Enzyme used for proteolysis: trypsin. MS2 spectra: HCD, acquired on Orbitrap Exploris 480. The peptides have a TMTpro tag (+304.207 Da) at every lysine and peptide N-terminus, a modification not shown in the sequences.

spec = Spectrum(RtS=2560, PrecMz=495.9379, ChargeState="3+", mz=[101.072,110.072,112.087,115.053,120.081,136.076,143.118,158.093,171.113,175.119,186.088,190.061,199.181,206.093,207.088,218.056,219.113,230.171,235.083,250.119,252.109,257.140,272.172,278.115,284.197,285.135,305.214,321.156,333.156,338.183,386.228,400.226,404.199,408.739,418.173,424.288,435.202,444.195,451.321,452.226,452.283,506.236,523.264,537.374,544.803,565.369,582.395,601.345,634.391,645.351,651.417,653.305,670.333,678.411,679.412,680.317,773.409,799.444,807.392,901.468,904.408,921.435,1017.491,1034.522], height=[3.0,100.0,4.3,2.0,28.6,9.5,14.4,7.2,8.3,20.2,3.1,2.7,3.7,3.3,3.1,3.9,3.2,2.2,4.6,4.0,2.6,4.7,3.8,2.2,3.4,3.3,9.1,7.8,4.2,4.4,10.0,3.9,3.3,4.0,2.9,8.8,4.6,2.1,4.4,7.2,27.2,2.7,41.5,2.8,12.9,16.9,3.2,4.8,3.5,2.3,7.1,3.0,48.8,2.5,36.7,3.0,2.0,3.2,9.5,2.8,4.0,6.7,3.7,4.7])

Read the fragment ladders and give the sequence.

The precursor at m/z 495.9379 with charge 3+ has a neutral mass of 1484.792 Da.

y ladder as read from the C-terminus, with water plus a proton (19.018) as the base:
y1 175.119: +156.101 = R
y2 338.183: +163.064 = Y
y3 452.226: +114.043 = N
y4 523.264: +71.038 = A
y5 670.333: +147.069 = F
y6 807.392: +137.059 = H
y7 921.435: +114.043 = N
y8 1034.522: +113.087 = L/I
Mass difference, last y ion to MH+: 451.28 = F with the terminal +304.21

Series: b; read from: N-terminus; start: a proton (1.007):
b1 452.283: +451.276 = F with the terminal +304.21
b2 565.369: +113.086 = L/I
b3 679.412: +114.043 = N

Answer: the peptide is FLNHFANYR, with calculated mass 1484.785 Da. Telling L from I takes more than these masses.

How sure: 99%
Marked peaks:
mz,ion
110.072,Imm-H
670.333,y5+
523.264,y4+
679.412,b3+
120.081,Imm-F
452.283,b1+
175.119,y1+
565.369,b2+
136.076,Imm-Y
807.392,y6+
305.214,whole tag
424.288,a1+
321.156,y2-NH3+
158.093,y1-NH3+
452.226,y3+
651.417,a3+
921.435,y7+
257.140,int. HF-CO
1034.522,y8+
435.202,y3-NH3+
338.183,y2+
112.087,Imm-R-NH3
333.156,int. FAN
408.739,b4++
250.119,int. NY-CO
904.408,y7-NH3+
400.226,b4-NH3++
1017.491,y8-NH3+
285.135,int. HF
404.199,y6++
219.113,int. FA
799.444,b4-NH3+
186.088,int. AN
653.305,y5-NH3+
537.374,a2+
506.236,y4-NH3+
252.109,int. NH
278.115,int. NY